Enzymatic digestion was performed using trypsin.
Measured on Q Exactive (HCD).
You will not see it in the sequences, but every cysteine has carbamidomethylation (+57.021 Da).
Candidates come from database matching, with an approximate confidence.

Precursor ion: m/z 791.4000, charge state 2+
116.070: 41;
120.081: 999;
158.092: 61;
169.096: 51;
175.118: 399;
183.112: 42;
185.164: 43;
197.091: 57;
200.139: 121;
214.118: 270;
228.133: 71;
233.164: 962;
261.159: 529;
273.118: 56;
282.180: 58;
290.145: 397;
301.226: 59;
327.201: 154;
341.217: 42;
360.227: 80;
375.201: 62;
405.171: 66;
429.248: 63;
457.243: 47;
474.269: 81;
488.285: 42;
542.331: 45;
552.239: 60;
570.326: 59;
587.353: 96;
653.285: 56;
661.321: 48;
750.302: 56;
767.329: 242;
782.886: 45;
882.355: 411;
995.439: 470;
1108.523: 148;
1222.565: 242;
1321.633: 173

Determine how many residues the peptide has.
Peptide length = 13 residues.

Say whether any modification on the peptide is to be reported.
No modification to report.

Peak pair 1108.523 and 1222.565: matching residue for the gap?
The difference is 114.042, which corresponds to asparagine (N), residue mass 114.043.

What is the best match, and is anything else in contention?
FIVNLLDNTFDDR (prob. 99%)

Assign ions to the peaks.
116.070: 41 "unknown";
120.081: 999 "imm(F)";
158.092: 61 "y_1-NH3";
169.096: 51 "unknown";
175.118: 399 "y_1";
183.112: 42 "unknown";
185.164: 43 "unknown";
197.091: 57 "unknown";
200.139: 121 "internal-NL-CO";
214.118: 270 "internal-VN";
228.133: 71 "internal-NL";
233.164: 962 "a_2";
261.159: 529 "b_2";
273.118: 56 "y_2-NH3";
282.180: 58 "unknown";
290.145: 397 "y_2";
301.226: 59 "unknown";
327.201: 154 "internal-IVN";
341.217: 42 "internal-NLL";
360.227: 80 "b_3";
375.201: 62 "unknown";
405.171: 66 "y_3";
429.248: 63 "unknown";
457.243: 47 "b_4-NH3";
474.269: 81 "b_4";
488.285: 42 "unknown";
542.331: 45 "unknown";
552.239: 60 "y_4";
570.326: 59 "b_5-NH3";
587.353: 96 "b_5";
653.285: 56 "y_5";
661.321: 48 "y_11²⁺";
750.302: 56 "y_6-NH3";
767.329: 242 "y_6";
782.886: 45 "precursor-NH3²⁺";
882.355: 411 "y_7";
995.439: 470 "y_8";
1108.523: 148 "y_9";
1222.565: 242 "y_10";
1321.633: 173 "y_11"